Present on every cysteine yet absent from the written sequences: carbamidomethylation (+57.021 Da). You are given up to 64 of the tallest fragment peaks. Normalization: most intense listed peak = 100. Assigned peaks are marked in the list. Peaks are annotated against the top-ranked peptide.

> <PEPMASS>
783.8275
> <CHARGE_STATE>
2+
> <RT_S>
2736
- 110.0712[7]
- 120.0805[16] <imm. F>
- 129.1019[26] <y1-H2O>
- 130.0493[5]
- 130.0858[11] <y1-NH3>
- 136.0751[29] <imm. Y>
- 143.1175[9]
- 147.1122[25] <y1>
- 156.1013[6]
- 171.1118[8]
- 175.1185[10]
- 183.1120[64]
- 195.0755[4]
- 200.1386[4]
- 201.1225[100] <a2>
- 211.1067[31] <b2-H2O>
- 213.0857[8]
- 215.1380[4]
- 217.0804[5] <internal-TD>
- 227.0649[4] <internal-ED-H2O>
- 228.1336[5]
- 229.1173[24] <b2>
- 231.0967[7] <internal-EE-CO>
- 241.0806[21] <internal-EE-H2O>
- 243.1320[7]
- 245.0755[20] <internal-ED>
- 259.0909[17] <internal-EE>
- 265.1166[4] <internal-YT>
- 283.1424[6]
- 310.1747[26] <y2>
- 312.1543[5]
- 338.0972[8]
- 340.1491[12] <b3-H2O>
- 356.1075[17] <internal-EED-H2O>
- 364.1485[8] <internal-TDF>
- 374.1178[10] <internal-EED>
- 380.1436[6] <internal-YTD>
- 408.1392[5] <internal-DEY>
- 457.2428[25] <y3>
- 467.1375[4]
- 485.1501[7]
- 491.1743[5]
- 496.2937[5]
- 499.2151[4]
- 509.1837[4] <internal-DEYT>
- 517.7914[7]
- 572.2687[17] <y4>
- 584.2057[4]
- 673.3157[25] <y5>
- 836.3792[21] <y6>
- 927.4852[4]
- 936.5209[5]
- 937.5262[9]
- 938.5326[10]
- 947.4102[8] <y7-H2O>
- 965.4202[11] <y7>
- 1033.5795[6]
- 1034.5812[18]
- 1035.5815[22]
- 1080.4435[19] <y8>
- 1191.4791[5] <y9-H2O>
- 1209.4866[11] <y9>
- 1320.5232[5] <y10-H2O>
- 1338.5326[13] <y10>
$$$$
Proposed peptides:
1. EVEEDEYTDFYK - very high, 99%
Molecular formula: C70H95N13O28; Calculated mass: 1565.6409 Da; Error: -0.3 ppm; Matched intensity: 69%; Bonds covered: 10 of 11; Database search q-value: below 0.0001; Protein match: Heat shock protein Hsp90 (HSP90, B7GEF7); Residues: 317-328; Precursor neutral mass: 1565.640 Da; Order not fixed by the main ion series: E1-V2

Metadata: The sample under study is from Phaeodactylum tricornutum. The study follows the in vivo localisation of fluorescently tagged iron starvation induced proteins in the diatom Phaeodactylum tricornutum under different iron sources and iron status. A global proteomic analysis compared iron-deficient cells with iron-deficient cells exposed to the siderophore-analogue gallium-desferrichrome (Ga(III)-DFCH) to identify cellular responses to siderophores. Recorded for this sample: material: cells. Proteolysis: trypsin. The spectra were recorded on Q Exactive Plus.